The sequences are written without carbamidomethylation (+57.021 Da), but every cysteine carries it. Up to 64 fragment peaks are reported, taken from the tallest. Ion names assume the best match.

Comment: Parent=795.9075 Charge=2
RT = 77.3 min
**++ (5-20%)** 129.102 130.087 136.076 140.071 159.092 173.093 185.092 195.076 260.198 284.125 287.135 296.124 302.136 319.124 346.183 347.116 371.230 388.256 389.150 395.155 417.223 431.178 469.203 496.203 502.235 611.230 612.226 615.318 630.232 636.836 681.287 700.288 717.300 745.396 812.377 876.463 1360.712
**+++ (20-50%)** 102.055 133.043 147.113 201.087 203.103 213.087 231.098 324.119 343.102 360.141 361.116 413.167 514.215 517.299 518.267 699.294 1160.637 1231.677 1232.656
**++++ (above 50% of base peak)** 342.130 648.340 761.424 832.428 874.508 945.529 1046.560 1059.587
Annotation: y1 147.113, y2 260.198, y3 388.256, y4 517.299, y5 648.340, y6 761.424, y7 874.508, y9 1059.587, y10 1160.637, y11 1231.677, y12 1360.712, b2 231.098, b3 360.141, b4 431.178, b7 717.300, y1-H2O 129.102, y1-NH3 130.087, y3-NH3 371.230, b2-H2O 213.087, b3-H2O 342.130, b4-H2O 413.167, b5-H2O 514.215, b7-H2O 699.294, b8-H2O 812.377, a1 102.055, a2 203.103, int(AT) 173.093, int(EA) 201.087, int(TEA-H2O) 284.125, int(ATN) 287.135, int(TEA) 302.136, int(MEQ) 389.150, int(LMEQ) 502.235
Proposed peptides:
#1 ETEATNAILMEQIK, very high
Calculated mass: 1589.7971 Da
Precursor mass error: +2.1 ppm
Intensity explained: 60%
Organism: Mus musculus

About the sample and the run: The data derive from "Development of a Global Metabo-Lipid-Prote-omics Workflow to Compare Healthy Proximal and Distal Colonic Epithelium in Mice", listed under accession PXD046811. Sample origin: Mus musculus. Conditions of this sample: genotype: wild type; health: healthy. Protease used: trypsin. Which instrument and fragmentation? Q Exactive HF-X and HCD.